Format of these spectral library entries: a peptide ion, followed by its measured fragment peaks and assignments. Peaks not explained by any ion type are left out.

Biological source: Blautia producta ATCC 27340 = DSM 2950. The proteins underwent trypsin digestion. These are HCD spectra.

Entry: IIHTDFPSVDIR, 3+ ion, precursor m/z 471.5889
709.362=89 b6-18,686.380=106 y6,668.366=104 y6-18,589.326=433 y5,
580.305=193 b5,502.291=132 y4,501.209=45 int HTDF,403.227=133 y3,
364.232=87 b3,354.137=129 int HTD,343.693=95 y6^2+,290.655=39 b5^2+,
288.201=849 y2,227.173=128 b2,199.179=201 a2,175.117=237 y1,
158.090=44 y1-17,120.080=1000 Imm-F,110.071=248 Imm-H
Confidence in the match: near certain, 99%

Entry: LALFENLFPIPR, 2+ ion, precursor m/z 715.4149
1245.680=200 y10,1132.610=783 y9,1045.565=102 b9,985.542=810 y8,
967.535=100 y8-18,856.495=705 y7,742.460=254 y6,688.365=88 b6,
671.344=116 b6-17,629.372=679 y5,504.244=91 int LFEN,482.304=1000 y4,
391.156=102 int FEN,357.176=84 int ENL,332.194=92 int ALF,298.211=285 b3,
272.171=479 y2,255.144=174 y2-17,185.127=670 b2,175.118=154 y1,
157.133=344 a2,120.080=430 Imm-F,102.055=413 Imm-E
Confidence in the match: near certain, 99%

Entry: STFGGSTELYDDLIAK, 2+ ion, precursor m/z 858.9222
1528.740=80 y14,1381.682=512 y13,1324.644=283 y12,1273.531=50 b12,
1267.631=207 y11,1180.599=393 y10,1079.560=265 y9,1061.539=84 y9-18,
950.516=499 y8,837.432=609 y7,749.310=55 b8-18,674.365=168 y6,
620.271=79 b7-18,559.341=141 y5,507.202=78 int LYDD,450.196=77 b5,
444.315=123 y4,432.186=84 b5-18,393.175=91 b4,349.150=73 int FGGS,
344.144=60 int DDL,342.198=48 int DLI,331.232=90 y3,318.142=202 b3-18,
262.118=79 int FGG,249.122=84 int TF,231.096=393 int TE,229.117=123 int DL,
221.128=94 int TF-28,218.149=304 y2,213.086=143 int TE-18,205.097=90 int FG,
203.102=79 int TE-28,201.122=151 y2-17,200.137=74 y2-18,189.086=181 b2,
171.076=89 b2-18,161.091=148 a2,147.112=204 y1,145.060=57 int GS,
136.075=123 Imm-Y,130.086=101 y1-17,129.102=251 y1-18,120.080=1000 Imm-F,
102.055=150 Imm-E
Confidence in the match: near certain, 99%

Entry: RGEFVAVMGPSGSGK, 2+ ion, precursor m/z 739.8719
1332.614=234 b14,1275.593=448 b13,1247.608=214 y13-18,1189.578=226 b12 13C,
1188.580=199 b12,947.477=857 b9,890.456=1000 b8,862.461=334 a8,
759.410=756 b7,731.366=582 parent-17^2+,720.335=563 y8,660.338=197 b6,
589.292=845 y7,532.271=272 y6,348.187=366 y4,291.165=328 y3,
204.133=276 y2,185.090=198 int PS,147.112=273 y1,129.102=764 y1-18,
102.055=294 Imm-E
Confidence in the match: near certain, 99%